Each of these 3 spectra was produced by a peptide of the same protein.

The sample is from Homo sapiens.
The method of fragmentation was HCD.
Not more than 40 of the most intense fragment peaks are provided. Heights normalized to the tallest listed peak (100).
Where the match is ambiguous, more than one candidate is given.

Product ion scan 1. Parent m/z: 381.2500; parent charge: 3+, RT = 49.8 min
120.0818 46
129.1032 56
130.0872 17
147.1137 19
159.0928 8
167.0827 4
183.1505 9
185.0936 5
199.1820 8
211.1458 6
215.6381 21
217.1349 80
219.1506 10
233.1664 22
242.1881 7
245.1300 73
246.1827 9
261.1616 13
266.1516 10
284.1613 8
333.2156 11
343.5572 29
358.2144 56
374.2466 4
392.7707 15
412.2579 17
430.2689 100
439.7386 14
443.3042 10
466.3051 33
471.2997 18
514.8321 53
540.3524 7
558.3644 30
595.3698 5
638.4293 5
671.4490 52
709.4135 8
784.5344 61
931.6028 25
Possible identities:
1) LPFLLKPSVK | strong, 90%
Interpreted peaks: 120.0818 (immonium F); 129.1032 (y1-H2O); 130.0872 (y1-NH3); 147.1137 (y1); 167.0827 (internal-PS-H2O); 183.1505 (a2); 185.0936 (internal-PS); 211.1458 (b2); 215.6381 (y4 2+); 217.1349 (internal-PF-CO); 233.1664 (internal-FL-CO); 242.1881 (internal-LK); 245.1300 (internal-PF); 246.1827 (y2); 261.1616 (internal-FL); 266.1516 (internal-PSV-H2O); 284.1613 (internal-PSV); 333.2156 (y3); 343.5572 (y9 3+); 358.2144 (b3); 374.2466 (internal-FLL); 392.7707 (y7 2+); 412.2579 (y4-H2O); 430.2689 (y4); 443.3042 (a4); 466.3051 (y8 2+); 471.2997 (b4); 514.8321 (y9 2+); 540.3524 (y5-H2O); 558.3644 (y5); 671.4490 (y6); 784.5344 (y7); 931.6028 (y8)

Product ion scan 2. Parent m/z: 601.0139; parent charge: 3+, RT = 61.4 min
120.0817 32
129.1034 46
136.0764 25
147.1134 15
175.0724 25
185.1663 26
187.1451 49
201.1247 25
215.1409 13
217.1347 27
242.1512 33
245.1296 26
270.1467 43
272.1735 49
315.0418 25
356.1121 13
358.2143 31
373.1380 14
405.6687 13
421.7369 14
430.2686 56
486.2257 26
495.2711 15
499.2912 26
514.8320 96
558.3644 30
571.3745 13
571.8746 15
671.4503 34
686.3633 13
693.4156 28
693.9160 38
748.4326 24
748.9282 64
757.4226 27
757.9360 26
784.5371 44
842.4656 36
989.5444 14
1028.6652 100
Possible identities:
1) SSIQEDLPFLLKPSVK | very strong, 99%
Interpreted peaks: 120.0817 (immonium F); 129.1034 (y1-H2O); 147.1134 (y1); 175.0724 (b2); 201.1247 (internal-SI); 217.1347 (internal-PF-CO); 242.1512 (internal-IQ); 245.1296 (internal-PF); 270.1467 (b3-H2O); 358.2143 (internal-LPF); 373.1380 (internal-QED); 430.2686 (y4); 486.2257 (internal-IQED); 514.8320 (y9 2+); 558.3644 (y5); 571.3745 (y10 2+); 571.8746 (y10 2+ isotope); 671.4503 (y6); 693.4156 (y12 2+); 693.9160 (y12 2+ isotope); 748.4326 (y13-H2O 2+); 748.9282 (y13-NH3 2+); 784.5371 (y7); 1028.6652 (y9)

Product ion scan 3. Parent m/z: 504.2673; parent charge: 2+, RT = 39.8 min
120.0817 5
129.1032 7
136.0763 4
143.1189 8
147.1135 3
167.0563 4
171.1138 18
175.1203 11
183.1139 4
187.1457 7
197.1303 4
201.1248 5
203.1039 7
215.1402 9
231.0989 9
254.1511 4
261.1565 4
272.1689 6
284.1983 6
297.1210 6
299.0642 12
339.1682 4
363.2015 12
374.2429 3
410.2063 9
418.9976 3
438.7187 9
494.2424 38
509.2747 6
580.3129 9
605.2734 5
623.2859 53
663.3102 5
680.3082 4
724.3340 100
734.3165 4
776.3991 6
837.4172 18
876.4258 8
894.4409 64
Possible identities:
1) LGLTEMSTR | very strong, 99%
Interpreted peaks: 143.1189 (a2); 171.1138 (b2); 175.1203 (y1); 187.1457 (internal-LT-CO); 197.1303 (internal-LT-H2O); 203.1039 (internal-TE-CO); 215.1402 (internal-LT); 231.0989 (internal-TE); 284.1983 (b3); 363.2015 (y3); 410.2063 (y7-H2O 2+); 438.7187 (y8-H2O 2+); 494.2424 (y4); 605.2734 (y5-H2O); 623.2859 (y5); 724.3340 (y6); 837.4172 (y7); 876.4258 (y8-H2O); 894.4409 (y8)

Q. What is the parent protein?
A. Protocadherin beta-16 (PCDHB16, Q9NRJ7).

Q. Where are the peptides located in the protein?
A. LGLTEMSTR (54-62), SSIQEDLPFLLKPSVK (383-398), LPFLLKPSVK (389-398).

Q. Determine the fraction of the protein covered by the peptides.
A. Sequence coverage is 3% (25 of 776 residues).